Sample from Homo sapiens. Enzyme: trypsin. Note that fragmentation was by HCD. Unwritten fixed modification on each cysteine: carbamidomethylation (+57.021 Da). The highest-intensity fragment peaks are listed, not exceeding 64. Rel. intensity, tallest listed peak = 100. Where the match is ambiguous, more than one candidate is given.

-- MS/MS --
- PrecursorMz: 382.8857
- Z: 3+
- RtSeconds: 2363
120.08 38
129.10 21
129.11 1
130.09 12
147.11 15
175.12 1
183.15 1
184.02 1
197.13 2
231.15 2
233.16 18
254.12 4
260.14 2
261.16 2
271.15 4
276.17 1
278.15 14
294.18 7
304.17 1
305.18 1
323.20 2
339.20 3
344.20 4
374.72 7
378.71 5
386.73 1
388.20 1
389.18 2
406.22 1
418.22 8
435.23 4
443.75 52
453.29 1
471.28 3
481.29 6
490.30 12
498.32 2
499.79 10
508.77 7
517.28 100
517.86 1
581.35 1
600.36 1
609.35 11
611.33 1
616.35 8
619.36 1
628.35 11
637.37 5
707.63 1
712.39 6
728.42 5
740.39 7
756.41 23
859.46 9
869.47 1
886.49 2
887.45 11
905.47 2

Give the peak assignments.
{"y1": 147.11, "y2": 278.15, "y5": 616.35, "y6 2+": 386.73, "y7": 886.49, "y7 2+": 443.75, "y8 2+": 517.28, "b2": 261.16, "b5": 628.35, "y1-H2O": 129.10, "y1-NH3": 130.09, "y2-H2O": 260.14, "y3-H2O": 388.20, "y3-NH3": 389.18, "y7-NH3": 869.47, "y7-NH3 2+": 435.23, "y8-NH3 2+": 508.77, "b5-NH3": 611.33, "a2": 233.16, "a5": 600.36, "int NR": 271.15, "int PLQ": 339.20, "int FNR": 418.22, "int NRPL": 481.29, "Imm-F": 120.08}

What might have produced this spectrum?
1. LFNRPLQMK (prob. 0.99)

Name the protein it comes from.
Ubiquitin-conjugating enzyme E2 U (UBE2U, Q5VVX9), residues 146 to 154.

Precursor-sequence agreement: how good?
Calculated m/z: 382.8866; error: -2.3 ppm.

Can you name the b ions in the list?
b2 and b5.

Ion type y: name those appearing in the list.
y1, y2, y5, y6, y7 and y8.